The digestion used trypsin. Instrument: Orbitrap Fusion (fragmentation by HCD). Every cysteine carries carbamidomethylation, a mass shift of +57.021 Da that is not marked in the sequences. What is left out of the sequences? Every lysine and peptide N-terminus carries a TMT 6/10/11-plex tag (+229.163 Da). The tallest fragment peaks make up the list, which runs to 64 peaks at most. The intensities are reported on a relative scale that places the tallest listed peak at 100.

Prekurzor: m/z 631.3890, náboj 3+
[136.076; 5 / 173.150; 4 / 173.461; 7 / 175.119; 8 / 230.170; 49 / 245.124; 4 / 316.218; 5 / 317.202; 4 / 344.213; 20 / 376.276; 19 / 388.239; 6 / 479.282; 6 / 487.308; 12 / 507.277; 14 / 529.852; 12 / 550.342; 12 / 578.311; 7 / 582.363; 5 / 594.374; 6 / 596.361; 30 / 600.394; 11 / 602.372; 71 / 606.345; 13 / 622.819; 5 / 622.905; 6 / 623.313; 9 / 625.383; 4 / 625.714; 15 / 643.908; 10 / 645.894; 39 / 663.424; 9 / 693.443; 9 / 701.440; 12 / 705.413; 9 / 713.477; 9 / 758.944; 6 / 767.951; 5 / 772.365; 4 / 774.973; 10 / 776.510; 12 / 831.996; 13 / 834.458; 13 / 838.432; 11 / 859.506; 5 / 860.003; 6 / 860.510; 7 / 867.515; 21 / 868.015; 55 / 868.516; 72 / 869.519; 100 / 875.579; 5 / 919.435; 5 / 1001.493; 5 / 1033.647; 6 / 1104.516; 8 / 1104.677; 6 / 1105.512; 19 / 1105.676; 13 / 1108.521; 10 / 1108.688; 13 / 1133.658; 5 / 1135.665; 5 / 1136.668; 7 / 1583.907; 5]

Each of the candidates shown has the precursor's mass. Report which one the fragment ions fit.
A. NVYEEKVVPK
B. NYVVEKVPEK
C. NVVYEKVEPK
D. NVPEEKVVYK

It's B: NYVVEKVPEK. Matched b and y ions: 6 for A, 16 for B, 12 for C and 4 for D.

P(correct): 99%
Peaks accounted for: y1 (376.28); y3 (602.37); y4 (701.44); y5++ (529.85); y6++ (594.37); y7++ (643.91); y8++ (693.44); y9++ (774.97); b1 (344.21); b2 (507.28); b3 (606.35); b4 (705.41); b5 (834.46); b6++ (596.36); b7++ (645.89); b9++ (758.94); y2-H2O (487.31); a1 (316.22); a2 (479.28); parent-H2O+++ (625.38); parent-NH3+++ (625.71); immonium Y (136.08); intact tag (230.17)